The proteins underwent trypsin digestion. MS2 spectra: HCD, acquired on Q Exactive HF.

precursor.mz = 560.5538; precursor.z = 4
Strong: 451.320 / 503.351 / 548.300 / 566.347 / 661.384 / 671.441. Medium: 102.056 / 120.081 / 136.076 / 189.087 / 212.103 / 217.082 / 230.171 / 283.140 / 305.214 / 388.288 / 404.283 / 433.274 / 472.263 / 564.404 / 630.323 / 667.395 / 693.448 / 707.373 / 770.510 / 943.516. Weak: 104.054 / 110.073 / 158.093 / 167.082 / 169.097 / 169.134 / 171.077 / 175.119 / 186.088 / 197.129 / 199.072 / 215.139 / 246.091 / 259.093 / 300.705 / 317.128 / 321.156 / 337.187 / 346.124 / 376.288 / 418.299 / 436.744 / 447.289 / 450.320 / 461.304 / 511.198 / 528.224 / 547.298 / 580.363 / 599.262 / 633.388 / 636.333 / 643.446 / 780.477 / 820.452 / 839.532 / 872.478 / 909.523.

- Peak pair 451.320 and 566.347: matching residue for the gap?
  The spacing of 115.027 matches aspartate (D), whose residue mass is 115.027.

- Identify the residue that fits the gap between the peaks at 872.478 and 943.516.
  The difference is 71.038, which corresponds to alanine (A), residue mass 71.037.

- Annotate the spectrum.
  immonium E	102.06
immonium M	104.05
internal-NA-CO	158.09
internal-NA	186.09
internal-TD-CO	189.09
internal-IT-H2O	197.13
internal-TD-H2O	199.07
internal-PN	212.10
internal-IT	215.14
internal-TD	217.08
internal-MN	246.09
internal-PNA	283.14
whole tag	305.21
internal-NAM	317.13
b1	433.27
y1	451.32
internal-PNAMN	528.22
b2	548.30
y2	566.35
internal-PNAMNA	599.26
a3	633.39
b3	661.38
y3	667.40
y4	780.48
b5	872.48
y5	909.52
b6	943.52

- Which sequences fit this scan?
  1. (+304.21)-QDLPNAMNAAEITDK(+304.21), very strong, 99%

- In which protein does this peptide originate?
  ADP-ribosylation factor 1 (ARF1, P36397), residues 128 to 142 (not unique: other genes encoding it, 12).

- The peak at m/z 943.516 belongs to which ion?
  The ion b6 gives the peak at m/z 943.516; it corresponds to the first 6 residues (QDLPNA), charge 1+.

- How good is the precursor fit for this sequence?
  The error is +2.2 ppm, given a calculated m/z of 560.5526.